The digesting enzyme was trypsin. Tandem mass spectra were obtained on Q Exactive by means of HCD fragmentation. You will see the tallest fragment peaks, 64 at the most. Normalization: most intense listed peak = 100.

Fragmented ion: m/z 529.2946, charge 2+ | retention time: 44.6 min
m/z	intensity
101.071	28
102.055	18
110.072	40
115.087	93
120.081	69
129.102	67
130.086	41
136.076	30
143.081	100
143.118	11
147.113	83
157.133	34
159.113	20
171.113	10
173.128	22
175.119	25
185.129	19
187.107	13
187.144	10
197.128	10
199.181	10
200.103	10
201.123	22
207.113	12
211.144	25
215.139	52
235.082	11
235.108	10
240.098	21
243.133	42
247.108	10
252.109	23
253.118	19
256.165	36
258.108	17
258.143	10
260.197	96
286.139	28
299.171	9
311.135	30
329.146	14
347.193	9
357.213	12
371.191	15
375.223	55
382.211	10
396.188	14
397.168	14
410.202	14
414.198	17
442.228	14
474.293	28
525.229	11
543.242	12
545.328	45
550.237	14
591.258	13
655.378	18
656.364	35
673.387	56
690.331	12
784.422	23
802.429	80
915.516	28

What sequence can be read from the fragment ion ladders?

Precursor record: m/z 529.2946 | charge 2+ | neutral mass 1056.575 Da.

The y-ion series, read from the C-terminus, with a start of 19.018 (water plus a proton):
y1 147.113: +128.095 = K
y2 260.197: +113.084 = L/I
y3 375.223: +115.026 = D
y4 474.293: +99.070 = V
y5 545.328: +71.035 = A
y6 673.387: +128.059 = Q
y7 802.429: +129.042 = E
y8 915.516: +113.087 = L/I
From the final y ion to the whole peptide (MH+): 142.07 = a gap consistent with A + A

b-ion series, N-terminus onward, starting at 1.007 (a proton):
b2 143.081: +142.074 = a gap consistent with A + A
b3 256.165: +113.084 = L/I

The steps fix [142.074 Da]LEQAVDLK, where a mass stands for residues that they leave open. L = Leu or Ile.

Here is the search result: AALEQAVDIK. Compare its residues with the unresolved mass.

AA weighs 142.074, for the gap of 142.074.
The peptide's calculated mass is 1056.582 Da.

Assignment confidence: fairly high, 90%
Annotated peaks: immonium Q at 101.071, immonium E at 102.055, a2 at 115.087, y1-H2O at 129.102, y1-NH3 at 130.086, b2 at 143.081, internal-AV-CO at 143.118, y1 at 147.113, internal-AL-CO at 157.133, internal-AV at 171.113, internal-AL at 185.129, internal-QA at 200.103, internal-LE-CO at 215.139, internal-EQ-H2O at 240.098, internal-LE at 243.133, b3 at 256.165, internal-EQ at 258.108, y2 at 260.197, internal-AVD at 286.139, internal-QAV at 299.171, internal-EQA-H2O at 311.135, internal-EQA at 329.146, y3-H2O at 357.213, internal-LEQ at 371.191, y3 at 375.223, internal-QAVD at 414.198, internal-ALEQ at 442.228, y4 at 474.293, y5 at 545.328, y6-H2O at 655.378, y6-NH3 at 656.364, y6 at 673.387, y7-H2O at 784.422, y7 at 802.429, y8 at 915.516